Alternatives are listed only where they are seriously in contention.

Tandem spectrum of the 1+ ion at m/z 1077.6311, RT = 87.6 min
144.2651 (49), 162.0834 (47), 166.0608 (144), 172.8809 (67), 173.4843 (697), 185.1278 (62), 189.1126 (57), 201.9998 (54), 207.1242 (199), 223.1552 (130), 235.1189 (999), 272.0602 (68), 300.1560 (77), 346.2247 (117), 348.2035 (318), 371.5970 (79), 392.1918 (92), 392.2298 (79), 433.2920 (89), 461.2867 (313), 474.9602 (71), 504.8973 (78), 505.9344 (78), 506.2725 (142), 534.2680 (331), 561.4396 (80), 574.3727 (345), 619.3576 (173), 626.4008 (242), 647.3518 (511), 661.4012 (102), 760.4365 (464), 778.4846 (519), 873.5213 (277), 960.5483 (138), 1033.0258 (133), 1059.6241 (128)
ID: AIDPHLLLSV
Probability correct: 0.99
PTMs: none
Molecular formula: C50H84N12O14
Monoisotopic mass: 1076.6230 Da
Precursor error: +0.8 ppm
Intensity explained: 52%
Bonds covered: 7 of 9
Protein: Sister chromatid cohesion protein PDS5 homolog A (PDS5A, Q29RF7)
Location: 274-283
Taxon: Homo sapiens
Stretches of unproven order: A1-I2, P4-H5
Peaks accounted for:
b2 185.13
b3 300.16
int(PHL) 348.20
int(PHLL) 461.29
a5 506.27
b5 534.27
int(PHLLL) 574.37
a6 619.36
b6 647.35
int(PHLLLS) 661.40
b7 760.44
y7 778.48
b8 873.52
b9 960.55
precursor-H2O 1059.62

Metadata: The sample was prepared from Homo sapiens. Sample conditions: run type: fraction series; strain: SK-N-MC expressing HLA-A*02:01; material: cells; health: Ewing sarcoma; treatment: untreated; extract: HLA class I peptides (bb7.2 immunoprecipitation); fraction: 2. These peptides were analyzed without prior protease digestion. Spectrometer: Orbitrap Fusion.